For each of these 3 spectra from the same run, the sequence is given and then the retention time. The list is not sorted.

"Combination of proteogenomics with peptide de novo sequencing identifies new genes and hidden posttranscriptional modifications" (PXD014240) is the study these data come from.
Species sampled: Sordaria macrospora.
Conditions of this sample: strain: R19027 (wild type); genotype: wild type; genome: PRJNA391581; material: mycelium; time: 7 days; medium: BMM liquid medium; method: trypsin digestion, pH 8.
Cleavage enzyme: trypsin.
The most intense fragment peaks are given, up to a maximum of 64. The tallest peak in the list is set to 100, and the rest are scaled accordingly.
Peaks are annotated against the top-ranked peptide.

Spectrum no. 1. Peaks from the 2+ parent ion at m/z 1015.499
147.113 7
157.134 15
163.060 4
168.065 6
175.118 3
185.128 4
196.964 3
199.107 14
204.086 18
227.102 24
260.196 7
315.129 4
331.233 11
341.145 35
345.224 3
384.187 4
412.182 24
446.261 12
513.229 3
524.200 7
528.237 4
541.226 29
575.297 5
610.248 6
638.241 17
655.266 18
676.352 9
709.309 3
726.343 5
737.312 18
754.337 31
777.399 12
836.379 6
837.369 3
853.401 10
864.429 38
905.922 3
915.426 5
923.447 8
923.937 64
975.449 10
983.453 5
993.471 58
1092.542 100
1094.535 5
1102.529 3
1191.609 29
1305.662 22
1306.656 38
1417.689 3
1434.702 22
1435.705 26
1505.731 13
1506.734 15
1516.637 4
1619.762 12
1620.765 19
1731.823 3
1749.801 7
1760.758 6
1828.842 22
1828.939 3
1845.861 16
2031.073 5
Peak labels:
147.113  y1 +K
260.196  y2 +L
331.233  y3 +A
446.261  y4 +D
575.297  y5 +E
676.352  y6 +T
777.399  y7 +T
864.429  y8 +S
993.471  y9 +E
1092.542  y10 +V
1191.609  y11 +V
1305.662  y12 +N
1434.702  y13 +E
1505.731  y14 +A
1619.762  y15 +N
1845.861  y17 +PE
923.447  y17++
185.128  b2 +AI
1828.842  y17-NH3
157.134  a2
199.107  int(PE-CO)
227.102  int(PE)
315.129  int(ENA)
341.145  int(PEN)
412.182  int(PENA)
541.226  int(PENAE)
655.266  int(PENAEN)
1435.705  y13 isotope
1506.734  y14 isotope
1620.765  y15 isotope
Interpretation: AIPENAENVVESTTEDALK (confident, 99%)
Recorded at 61.6 min

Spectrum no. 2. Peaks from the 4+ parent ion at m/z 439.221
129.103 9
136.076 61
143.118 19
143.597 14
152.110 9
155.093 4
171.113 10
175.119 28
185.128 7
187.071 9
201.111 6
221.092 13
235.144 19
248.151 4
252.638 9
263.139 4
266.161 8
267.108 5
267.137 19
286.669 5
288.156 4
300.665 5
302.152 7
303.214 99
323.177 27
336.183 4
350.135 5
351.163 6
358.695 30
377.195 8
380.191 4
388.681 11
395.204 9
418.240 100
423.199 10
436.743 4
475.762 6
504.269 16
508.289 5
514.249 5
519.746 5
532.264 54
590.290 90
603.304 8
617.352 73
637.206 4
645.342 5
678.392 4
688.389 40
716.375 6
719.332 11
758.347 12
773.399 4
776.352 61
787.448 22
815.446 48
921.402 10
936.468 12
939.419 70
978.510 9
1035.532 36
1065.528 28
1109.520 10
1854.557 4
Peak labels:
175.119  y1 +R
303.214  y2 +K
152.110  y2++
418.240  y3 +D
267.137  y4++ +N(+0.98)
590.290  y5 +G
719.332  y6 +E
776.352  y7 +G
388.681  y7++
939.419  y8 +Y
519.746  y9++ +V
1109.520  y10 +A
266.161  b2 +HK
395.204  b3 +E
532.264  b4 +H
645.342  b5 +I
323.177  b5++
716.375  b6 +A
358.695  b6++
815.446  b7 +V
978.510  b8 +Y
1035.532  b9 +G
143.597  y2-NH3++
201.111  y3-NH3++
351.163  y6-H2O++
758.347  y7-H2O
921.402  y8-H2O
248.151  b2-H2O
377.195  b3-H2O
514.249  b4-H2O
504.269  a4
617.352  a5
688.389  a6
143.118  int(AV-CO)
171.113  int(AV)
185.128  int(IA)
187.071  int(GE)
221.092  int(YG)
235.144  int(VY-CO)
263.139  int(VY)
267.108  int(EH)
350.135  int(YGE)
380.191  int(EHI)
508.289  int(KEHI)
136.076  immonium Y
Interpretation: HKEHIAVYGEGN(+0.98)DKR (confident, 99%)
Recorded at 3.5 min

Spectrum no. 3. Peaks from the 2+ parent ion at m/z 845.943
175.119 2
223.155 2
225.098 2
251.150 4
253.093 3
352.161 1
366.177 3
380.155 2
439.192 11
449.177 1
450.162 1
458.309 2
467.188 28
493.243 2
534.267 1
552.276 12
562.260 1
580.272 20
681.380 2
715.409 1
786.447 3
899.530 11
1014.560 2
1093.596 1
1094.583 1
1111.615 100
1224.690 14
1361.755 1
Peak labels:
175.119  y1 +R
458.309  y4 +LGI
715.409  y6 +QE
786.447  y7 +A
899.530  y8 +L
1014.560  y9 +D
1111.615  y10 +P
1224.690  y11 +L
1361.755  y12 +H
681.380  y12++
467.188  b4
580.272  b5 +L
1093.596  y10-H2O
1094.583  y10-NH3
449.177  b4-H2O
562.260  b5-H2O
439.192  a4
552.276  a5
223.155  int(HL-CO)
225.098  int(DH-CO)
251.150  int(HL)
253.093  int(DH)
352.161  int(VDH)
366.177  int(DHL)
Interpretation: DVDHLPDLAQELGIR (confident, 99%)
Recorded at 76.5 min